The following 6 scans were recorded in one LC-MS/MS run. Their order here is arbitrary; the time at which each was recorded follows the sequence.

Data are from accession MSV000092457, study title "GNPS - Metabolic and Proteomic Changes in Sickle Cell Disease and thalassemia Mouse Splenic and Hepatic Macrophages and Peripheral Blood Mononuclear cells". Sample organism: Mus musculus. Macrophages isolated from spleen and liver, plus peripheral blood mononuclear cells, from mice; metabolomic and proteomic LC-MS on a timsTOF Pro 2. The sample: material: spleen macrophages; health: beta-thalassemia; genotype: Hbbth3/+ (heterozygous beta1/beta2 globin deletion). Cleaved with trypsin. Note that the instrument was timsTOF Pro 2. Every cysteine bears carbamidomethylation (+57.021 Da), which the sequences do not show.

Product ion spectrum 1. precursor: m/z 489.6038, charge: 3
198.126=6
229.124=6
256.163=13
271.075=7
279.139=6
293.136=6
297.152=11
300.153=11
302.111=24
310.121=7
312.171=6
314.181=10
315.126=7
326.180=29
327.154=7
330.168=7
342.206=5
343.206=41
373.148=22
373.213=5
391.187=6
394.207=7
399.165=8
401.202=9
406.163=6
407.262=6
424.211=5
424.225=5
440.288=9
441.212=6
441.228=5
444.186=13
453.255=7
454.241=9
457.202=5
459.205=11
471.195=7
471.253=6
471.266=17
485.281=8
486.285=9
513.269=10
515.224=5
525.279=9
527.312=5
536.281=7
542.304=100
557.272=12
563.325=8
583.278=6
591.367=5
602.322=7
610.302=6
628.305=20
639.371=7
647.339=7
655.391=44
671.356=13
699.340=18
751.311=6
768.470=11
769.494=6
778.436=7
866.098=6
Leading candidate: LAAAWDALIAQPAR
Assignment confidence: secure, 99%
Competing matches: -
Peak identities:
- y2-NH3, 229.124
- b3, 256.163
- AQP internal, 297.152
- DAL internal, 300.153
- WD internal, 302.111
- y3-NH3, 326.180
- y3, 343.206
- AWD internal, 373.148
- AAWD internal, 444.186
- y4-H2O, 453.255
- y4-NH3, 454.241
- y4, 471.266
- y5-NH3, 525.279
- y5, 542.304
- b6-H2O, 610.302
- b6, 628.305
- y6, 655.391
- b7, 699.340
- y7, 768.470
Eluted at 35.4 min

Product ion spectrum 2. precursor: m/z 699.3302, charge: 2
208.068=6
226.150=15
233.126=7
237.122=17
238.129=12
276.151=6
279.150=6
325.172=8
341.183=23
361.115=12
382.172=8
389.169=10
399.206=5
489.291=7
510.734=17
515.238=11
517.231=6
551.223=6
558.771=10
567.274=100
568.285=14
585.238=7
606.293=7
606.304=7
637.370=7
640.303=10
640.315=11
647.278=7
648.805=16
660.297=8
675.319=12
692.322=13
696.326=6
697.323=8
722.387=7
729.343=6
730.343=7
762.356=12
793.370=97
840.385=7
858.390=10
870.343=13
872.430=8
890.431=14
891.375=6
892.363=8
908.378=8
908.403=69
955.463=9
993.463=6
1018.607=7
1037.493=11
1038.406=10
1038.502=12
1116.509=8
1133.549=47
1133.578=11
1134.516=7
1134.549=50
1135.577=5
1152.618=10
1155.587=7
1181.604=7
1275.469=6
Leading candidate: TYPKDPYQEEK
Assignment confidence: secure, 99%
Competing matches: -
Peak identities:
- a2, 237.122
- y2, 276.151
- PKD internal, 341.183
- y4-H2O, 515.238
- y9-NH3^2+, 558.771
- y9^2+, 567.274
- y10-NH3^2+, 640.303
- y10^2+, 648.805
- y5, 696.326
- y6, 793.370
- y7-NH3, 891.375
- y7, 908.403
- b8, 993.463
- y9-NH3, 1116.509
- y9, 1133.549
- y9 isotope, 1134.549
Eluted at 11.8 min

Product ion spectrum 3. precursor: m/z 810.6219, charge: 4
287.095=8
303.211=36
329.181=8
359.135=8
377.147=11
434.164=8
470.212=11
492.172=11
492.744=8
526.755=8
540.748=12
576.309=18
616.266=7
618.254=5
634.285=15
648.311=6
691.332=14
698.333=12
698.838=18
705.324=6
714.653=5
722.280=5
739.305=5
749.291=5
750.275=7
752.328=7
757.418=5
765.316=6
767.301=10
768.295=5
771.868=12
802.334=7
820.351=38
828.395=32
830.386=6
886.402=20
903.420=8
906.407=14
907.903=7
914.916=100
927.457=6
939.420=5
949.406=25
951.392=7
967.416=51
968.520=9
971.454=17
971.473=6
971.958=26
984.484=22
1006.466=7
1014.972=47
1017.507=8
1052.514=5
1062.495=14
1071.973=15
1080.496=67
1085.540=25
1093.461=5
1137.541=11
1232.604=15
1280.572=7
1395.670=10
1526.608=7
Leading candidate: TVQTM(ox)GADFIMSLGDNFYFTGVHDASDKR
Assignment confidence: secure, 99%
Competing matches: -
Peak identities:
- GDN internal, 287.095
- y2, 303.211
- b3, 329.181
- QTM(ox)-H2O internal, 359.135
- QTM(ox) internal, 377.147
- GDNF internal, 434.164
- y9^2+, 492.744
- y5, 576.309
- b6-H2O, 616.266
- b6, 634.285
- y6, 691.332
- y12^2+, 698.333
- y12^2+ isotope, 698.838
- b7, 705.324
- y13^2+, 771.868
- b8-H2O, 802.334
- b8, 820.351
- y7, 828.395
- y15^2+, 886.402
- b9-CH4SO, 903.420
- y16-NH3^2+, 906.407
- y16^2+, 914.916
- y8, 927.457
- a9, 939.420
- b9-H2O, 949.406
- b9, 967.416
- y17^2+, 971.454
- y17^2+ isotope, 971.958
- y9, 984.484
- y18-NH3^2+, 1006.466
- y18^2+, 1014.972
- b10-H2O, 1062.495
- y19-NH3^2+, 1071.973
- b10, 1080.496
- y10, 1085.540
- y11, 1232.604
- b12-H2O, 1280.572
- y12, 1395.670
Eluted at 42.2 min

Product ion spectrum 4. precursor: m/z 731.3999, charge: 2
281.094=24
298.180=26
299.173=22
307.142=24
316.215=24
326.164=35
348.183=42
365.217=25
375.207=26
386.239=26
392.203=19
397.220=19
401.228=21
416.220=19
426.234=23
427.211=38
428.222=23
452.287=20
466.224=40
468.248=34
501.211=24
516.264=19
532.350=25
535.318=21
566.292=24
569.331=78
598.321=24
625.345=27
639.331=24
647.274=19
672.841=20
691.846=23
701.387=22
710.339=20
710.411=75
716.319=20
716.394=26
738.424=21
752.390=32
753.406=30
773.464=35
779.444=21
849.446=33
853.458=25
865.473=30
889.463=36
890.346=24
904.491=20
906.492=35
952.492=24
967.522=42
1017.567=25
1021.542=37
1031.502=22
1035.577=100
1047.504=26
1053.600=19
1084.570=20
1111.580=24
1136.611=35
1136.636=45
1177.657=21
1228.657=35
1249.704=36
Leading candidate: DPLTGILYQINSK
Assignment confidence: secure, 99%
Competing matches: -
Peak identities:
- a3, 298.180
- b3, 326.164
- y3, 348.183
- b4, 427.211
- b5-H2O, 466.224
- y11^2+, 625.345
- b7, 710.411
- y6, 752.390
- y7, 865.473
- y9-H2O, 1017.567
- y9, 1035.577
- y10, 1136.636
- b11, 1228.657
- y11, 1249.704
Eluted at 40.9 min

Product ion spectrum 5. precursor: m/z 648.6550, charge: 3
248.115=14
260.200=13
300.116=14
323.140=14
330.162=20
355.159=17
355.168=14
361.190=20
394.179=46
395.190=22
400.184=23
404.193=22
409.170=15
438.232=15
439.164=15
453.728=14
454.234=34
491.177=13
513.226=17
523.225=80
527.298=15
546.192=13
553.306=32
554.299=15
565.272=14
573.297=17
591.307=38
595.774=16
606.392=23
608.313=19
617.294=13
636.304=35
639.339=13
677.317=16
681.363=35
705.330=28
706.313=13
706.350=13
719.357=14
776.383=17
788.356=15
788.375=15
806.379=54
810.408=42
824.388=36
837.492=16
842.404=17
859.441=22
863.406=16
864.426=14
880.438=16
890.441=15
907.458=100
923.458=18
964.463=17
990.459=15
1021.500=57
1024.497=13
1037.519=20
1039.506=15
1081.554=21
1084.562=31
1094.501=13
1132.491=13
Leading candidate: HGAGAEISTVNPEQYSKR
Assignment confidence: secure, 99%
Competing matches: -
Peak identities:
- b3-H2O, 248.115
- EIS internal, 330.162
- PEQ internal, 355.159
- b5, 394.179
- y7^2+, 454.234
- b6, 523.225
- y4, 553.306
- a7, 608.313
- b7, 636.304
- y5, 681.363
- b8-H2O, 705.330
- b9-H2O, 806.379
- y6, 810.408
- b9, 824.388
- y7-NH3, 890.441
- y7, 907.458
- b10, 923.458
- y8, 1021.500
Eluted at 15.4 min

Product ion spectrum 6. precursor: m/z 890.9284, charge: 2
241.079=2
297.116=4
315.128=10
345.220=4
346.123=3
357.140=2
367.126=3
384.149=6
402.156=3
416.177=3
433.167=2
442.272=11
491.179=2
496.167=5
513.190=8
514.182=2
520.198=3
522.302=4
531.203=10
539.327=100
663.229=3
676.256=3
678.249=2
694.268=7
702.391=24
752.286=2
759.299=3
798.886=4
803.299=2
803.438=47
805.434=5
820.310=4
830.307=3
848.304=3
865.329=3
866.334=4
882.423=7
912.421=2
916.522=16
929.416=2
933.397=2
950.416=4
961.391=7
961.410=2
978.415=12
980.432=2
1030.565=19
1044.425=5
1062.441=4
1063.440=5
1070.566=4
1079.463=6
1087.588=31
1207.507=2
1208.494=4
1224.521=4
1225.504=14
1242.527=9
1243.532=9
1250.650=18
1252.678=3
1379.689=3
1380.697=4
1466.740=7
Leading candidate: GQESEYGNITYPPAVR
Assignment confidence: secure, 99%
Competing matches: -
Peak identities:
- b3-H2O, 297.116
- b3, 315.128
- y3, 345.220
- ESE internal, 346.123
- b4-H2O, 384.149
- b4, 402.156
- y4, 442.272
- b5-H2O, 513.190
- b5-NH3, 514.182
- y5-NH3, 522.302
- b5, 531.203
- y5, 539.327
- b6-H2O, 676.256
- b6, 694.268
- y6, 702.391
- y7, 803.438
- b8-NH3, 848.304
- b8, 865.329
- precursor-NH3^2+, 882.423
- y8, 916.522
- a9, 950.416
- b9-NH3, 961.391
- b9, 978.415
- y9, 1030.565
- b10-NH3, 1062.441
- b10-NH3 isotope, 1063.440
- y10-NH3, 1070.566
- b10, 1079.463
- y10, 1087.588
- b11-H2O, 1224.521
- b11-NH3, 1225.504
- b11, 1242.527
- b11 isotope, 1243.532
- y11, 1250.650
- y12, 1379.689
- y12 isotope, 1380.697
- y13, 1466.740
Eluted at 23.9 min